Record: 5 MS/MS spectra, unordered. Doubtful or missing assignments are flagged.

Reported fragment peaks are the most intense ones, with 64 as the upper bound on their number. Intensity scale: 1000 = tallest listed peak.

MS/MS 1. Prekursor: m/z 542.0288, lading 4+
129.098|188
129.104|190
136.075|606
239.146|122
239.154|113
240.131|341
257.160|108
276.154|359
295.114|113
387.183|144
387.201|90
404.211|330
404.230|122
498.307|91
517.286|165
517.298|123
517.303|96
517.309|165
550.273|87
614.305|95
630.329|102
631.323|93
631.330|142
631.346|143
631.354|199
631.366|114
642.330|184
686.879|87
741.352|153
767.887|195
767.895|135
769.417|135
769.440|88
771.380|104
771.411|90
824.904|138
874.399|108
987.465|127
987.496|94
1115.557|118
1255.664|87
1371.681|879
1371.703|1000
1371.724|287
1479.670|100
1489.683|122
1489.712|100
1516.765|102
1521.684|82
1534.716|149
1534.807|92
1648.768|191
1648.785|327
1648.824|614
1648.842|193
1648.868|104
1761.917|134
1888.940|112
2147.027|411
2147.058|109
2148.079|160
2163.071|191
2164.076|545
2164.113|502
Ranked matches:
1. AGKQLEDGRTLSDYNIQKE | high, 90%
Assignments: 136.075 immonium Y, 239.154 b3-H2O, 240.131 b3-NH3, 257.160 b3, 276.154 y2, 387.183 y3-NH3, 404.211 y3, 498.307 b5, 517.298 y4, 550.273 b15^3, 614.305 y5-NH3, 631.346 y5, 767.887 b14^2, 824.904 b15^2, 1371.681 b13, 1516.765 b14-H2O, 1521.684 y13-NH3, 1534.716 b14, 1648.785 b15, 1761.917 b16

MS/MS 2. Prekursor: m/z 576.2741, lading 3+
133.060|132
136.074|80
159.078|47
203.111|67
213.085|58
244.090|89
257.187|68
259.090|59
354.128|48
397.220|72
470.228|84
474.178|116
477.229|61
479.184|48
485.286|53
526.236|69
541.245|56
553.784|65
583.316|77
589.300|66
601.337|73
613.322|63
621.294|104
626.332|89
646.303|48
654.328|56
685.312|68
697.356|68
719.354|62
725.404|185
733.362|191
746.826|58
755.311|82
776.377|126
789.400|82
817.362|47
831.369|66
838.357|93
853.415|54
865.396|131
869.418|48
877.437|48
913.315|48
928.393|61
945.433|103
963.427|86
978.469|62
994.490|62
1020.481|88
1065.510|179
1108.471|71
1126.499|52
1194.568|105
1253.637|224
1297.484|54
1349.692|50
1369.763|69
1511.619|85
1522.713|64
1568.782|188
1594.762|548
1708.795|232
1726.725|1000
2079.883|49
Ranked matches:
1. GTGGKSIYGERFPDEN | high, 90%
Assignments: 133.060 y1, 136.074 immonium Y, 159.078 b2, 244.090 y2-H2O, 474.178 y4, 553.784 b11^2, 583.316 b7-H2O, 601.337 b7, 719.354 y12-NH3^2, 733.362 b14^2, 776.377 y14-NH3^2, 945.433 y8-H2O, 963.427 y8, 1108.471 y9-H2O, 1126.499 y9, 1253.637 b12, 1594.762 b15

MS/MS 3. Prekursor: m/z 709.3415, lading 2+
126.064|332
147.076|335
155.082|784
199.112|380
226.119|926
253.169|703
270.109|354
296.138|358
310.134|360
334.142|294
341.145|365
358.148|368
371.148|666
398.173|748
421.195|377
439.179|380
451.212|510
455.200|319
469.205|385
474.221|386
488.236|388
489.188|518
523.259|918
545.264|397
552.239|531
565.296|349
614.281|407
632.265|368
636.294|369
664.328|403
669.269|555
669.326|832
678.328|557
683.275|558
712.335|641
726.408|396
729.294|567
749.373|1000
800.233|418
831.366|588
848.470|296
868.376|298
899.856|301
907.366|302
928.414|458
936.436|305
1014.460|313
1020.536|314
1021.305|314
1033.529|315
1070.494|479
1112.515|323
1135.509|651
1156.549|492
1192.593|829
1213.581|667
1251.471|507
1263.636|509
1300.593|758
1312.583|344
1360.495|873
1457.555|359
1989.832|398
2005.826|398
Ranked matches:
1. GPAGDATVASEKESV | very high, 99%
Assignments: 155.082 b2, 226.119 b3, 341.145 int(PAGD), 398.173 b5, 451.212 b6-H2O, 469.205 b6, 474.221 int(SEKE), 552.239 b7-H2O, 669.326 b8, 678.328 y6, 749.373 y7, 848.470 y8, 1020.536 y10, 1135.509 y11, 1192.593 y12, 1213.581 b13, 1263.636 y13, 1300.593 b14

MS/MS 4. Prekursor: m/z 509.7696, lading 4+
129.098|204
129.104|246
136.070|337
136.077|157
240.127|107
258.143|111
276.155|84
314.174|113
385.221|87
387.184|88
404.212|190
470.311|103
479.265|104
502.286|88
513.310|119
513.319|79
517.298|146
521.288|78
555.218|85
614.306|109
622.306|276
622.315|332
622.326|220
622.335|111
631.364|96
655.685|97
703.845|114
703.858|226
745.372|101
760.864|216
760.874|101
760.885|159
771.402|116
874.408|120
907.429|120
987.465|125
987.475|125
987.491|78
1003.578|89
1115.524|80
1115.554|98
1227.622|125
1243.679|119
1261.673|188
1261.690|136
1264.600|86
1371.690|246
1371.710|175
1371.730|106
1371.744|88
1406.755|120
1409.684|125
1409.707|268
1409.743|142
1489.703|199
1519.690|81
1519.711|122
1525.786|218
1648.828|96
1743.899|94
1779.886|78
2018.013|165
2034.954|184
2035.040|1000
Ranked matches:
1. AGKQLEDGRTLSDYNIQK | high, 90%
Assignments: 129.104 y1-H2O, 136.077 immonium Y, 240.127 b3-NH3, 258.143 y2-NH3, 314.174 b6^2, 385.221 b4, 502.286 y4, 655.685 y17^3, 760.874 y13-H2O^2, 1371.690 b13, 1409.707 y12, 1648.828 b15, 1743.899 b16-H2O, 1779.886 y15

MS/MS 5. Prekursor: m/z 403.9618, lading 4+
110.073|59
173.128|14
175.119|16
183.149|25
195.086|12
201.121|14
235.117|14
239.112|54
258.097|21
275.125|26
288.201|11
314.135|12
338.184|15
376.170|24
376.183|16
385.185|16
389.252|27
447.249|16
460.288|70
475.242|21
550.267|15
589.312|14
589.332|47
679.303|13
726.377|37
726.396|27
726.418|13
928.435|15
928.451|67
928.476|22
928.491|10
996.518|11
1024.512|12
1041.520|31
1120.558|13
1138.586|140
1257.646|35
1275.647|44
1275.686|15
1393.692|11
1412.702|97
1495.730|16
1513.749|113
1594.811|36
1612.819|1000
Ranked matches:
1. VTHHPISDHEATLR | low, 50%
2. VTHHPLSDHEATLR | low, 50%
Assignments, assuming the first: 110.073 immonium H, 173.128 a2, 175.119 y1, 201.121 b2, 288.201 y2, 338.184 b3, 376.170 int(THH), 385.185 b10^3, 389.252 y3, 447.249 a4, 460.288 y4, 475.242 b4, 550.267 int(PISDH), 589.332 y5, 679.303 int(PISDHE), 726.396 y6, 928.451 y8, 1138.586 y10, 1257.646 y11-H2O, 1275.647 y11, 1412.702 y12, 1495.730 y13-H2O, 1513.749 y13, 1612.819 prec

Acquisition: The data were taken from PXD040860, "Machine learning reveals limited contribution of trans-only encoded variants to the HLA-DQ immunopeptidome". Organism: Homo sapiens. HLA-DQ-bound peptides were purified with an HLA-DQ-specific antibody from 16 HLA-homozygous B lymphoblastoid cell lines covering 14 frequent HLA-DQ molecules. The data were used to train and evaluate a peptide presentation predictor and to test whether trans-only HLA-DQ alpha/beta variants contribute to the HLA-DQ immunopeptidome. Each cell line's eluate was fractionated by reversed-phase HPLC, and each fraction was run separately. Protease treatment was omitted before the peptides were measured. MS used: TripleTOF 5600.